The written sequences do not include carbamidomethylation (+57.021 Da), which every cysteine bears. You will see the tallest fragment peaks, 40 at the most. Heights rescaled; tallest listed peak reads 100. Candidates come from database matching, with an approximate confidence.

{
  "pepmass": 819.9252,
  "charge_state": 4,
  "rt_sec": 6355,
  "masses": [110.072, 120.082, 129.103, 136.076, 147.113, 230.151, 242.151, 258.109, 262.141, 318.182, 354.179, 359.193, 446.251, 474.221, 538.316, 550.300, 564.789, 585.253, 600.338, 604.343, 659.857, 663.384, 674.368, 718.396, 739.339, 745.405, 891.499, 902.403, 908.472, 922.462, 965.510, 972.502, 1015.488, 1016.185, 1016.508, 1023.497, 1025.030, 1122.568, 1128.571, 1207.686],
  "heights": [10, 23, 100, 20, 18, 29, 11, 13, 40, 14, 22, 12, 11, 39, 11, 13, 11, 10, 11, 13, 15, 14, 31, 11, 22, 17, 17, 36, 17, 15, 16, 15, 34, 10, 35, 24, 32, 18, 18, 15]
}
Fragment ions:
147.113,y1 +K
262.141,y2 +D
474.221,y4 +PD
739.339,y6 +HQ
902.403,y7 +Y
1015.488,y8 +L
1128.571,y9 +I
564.789,y9++
922.462,y16++
1016.185,y26+++
230.151,b2 +TK
359.193,b3 +E
600.338,b5 +QI
1025.030,b18++
129.103,y1-H2O
585.253,y5-NH3
908.472,b16-NH3++
1016.508,b18-NH3++
242.151,internal-QI
258.109,internal-EQ
110.072,immonium H
120.082,immonium F
136.076,immonium Y
Sequence: TKEQILEEFSKVTEGLTDVILYHQPDDK as its M+1 isotope (good, 90%)
Modified residues: none | Monoisotopic mass: 3274.6609 Da | Cleavages seen: 12 of 27 | Measured neutral mass: 3275.672 Da (M+1 peak)

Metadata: Species sampled: Homo sapiens. Sample details: material: bladder tissue; method: LC-MS/MS, Q Exactive HF. Proteins were cut into peptides with trypsin. The data were collected using HCD fragmentation.